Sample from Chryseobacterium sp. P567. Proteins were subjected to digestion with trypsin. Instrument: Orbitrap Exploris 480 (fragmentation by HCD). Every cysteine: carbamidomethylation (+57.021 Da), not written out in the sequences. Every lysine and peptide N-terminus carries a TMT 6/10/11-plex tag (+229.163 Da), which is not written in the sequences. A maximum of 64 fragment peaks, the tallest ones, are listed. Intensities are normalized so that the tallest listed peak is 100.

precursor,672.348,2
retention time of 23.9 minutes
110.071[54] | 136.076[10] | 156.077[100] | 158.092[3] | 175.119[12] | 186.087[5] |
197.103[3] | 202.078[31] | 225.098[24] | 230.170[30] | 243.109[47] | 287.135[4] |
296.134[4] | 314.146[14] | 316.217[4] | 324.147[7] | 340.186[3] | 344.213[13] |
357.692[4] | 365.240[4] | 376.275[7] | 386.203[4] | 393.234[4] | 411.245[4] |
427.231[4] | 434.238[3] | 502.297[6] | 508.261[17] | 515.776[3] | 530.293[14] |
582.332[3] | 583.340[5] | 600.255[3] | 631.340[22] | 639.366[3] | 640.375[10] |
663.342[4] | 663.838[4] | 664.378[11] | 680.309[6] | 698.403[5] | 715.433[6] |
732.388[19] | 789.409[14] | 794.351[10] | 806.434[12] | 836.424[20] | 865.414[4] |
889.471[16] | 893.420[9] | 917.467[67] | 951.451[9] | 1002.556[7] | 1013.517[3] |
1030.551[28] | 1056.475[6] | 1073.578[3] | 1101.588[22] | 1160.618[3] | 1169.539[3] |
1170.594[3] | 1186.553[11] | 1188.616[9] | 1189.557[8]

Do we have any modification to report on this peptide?
Modifications to report: none.

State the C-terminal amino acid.
H, that is, histidine.

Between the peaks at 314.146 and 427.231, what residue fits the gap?
It works out to 113.085, which fits leucine or isoleucine (L/I) (residue mass 113.084).

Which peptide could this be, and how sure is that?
{"NWTTGQLASH": "99%"}

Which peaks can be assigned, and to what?
156.08 → y1
917.47 → b6
110.07 → immonium H
243.11 → y2
230.17 → tag ion
1030.55 → b7
225.10 → y2-H2O
631.34 → b3
1101.59 → b8
732.39 → b4
889.47 → a6
530.29 → b2
789.41 → b5
314.15 → y3
344.21 → b1
1188.62 → b9
1002.56 → a7
502.30 → a2
186.09 → internal GQ
663.84 → precursor-NH3++
663.34 → precursor-H2O++
427.23 → y4
287.14 → internal TGQ
296.13 → y3-H2O
316.22 → a1
1160.62 → a9
1013.52 → b7-NH3
158.09 → internal GQ-CO